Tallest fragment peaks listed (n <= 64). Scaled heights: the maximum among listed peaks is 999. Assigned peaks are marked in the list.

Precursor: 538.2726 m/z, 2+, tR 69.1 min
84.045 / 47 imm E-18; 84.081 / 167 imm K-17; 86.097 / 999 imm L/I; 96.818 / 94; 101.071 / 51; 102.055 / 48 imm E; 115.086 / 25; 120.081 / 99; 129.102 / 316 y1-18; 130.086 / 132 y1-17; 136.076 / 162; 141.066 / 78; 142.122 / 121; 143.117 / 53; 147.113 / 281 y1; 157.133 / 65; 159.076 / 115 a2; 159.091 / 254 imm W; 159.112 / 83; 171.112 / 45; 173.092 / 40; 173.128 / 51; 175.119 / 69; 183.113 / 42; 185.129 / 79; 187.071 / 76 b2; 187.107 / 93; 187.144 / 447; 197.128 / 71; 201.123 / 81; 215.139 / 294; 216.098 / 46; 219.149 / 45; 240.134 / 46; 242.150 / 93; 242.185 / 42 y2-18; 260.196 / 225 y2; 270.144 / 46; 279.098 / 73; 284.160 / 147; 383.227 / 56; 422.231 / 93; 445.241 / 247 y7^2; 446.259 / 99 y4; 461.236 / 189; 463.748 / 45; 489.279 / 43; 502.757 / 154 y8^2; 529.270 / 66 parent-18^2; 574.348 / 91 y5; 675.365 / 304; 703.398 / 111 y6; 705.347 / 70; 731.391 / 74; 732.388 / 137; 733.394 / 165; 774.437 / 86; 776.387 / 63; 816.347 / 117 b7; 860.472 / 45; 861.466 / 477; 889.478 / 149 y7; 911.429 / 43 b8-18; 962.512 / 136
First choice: ADWEKGEIK [secure]
PTMs: none
Calculated mass: 1074.5346 Da
Share of listed intensity explained: 45%
Precursor neutral mass: 1074.531 Da
Residues whose order the peaks leave open: G6-E7

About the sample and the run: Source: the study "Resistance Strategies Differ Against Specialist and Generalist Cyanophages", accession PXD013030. The sample: organism: Synechococcus; treatment: cyanophage infection. Protein digestion was performed with trypsin. These are HCD spectra acquired on Q Exactive.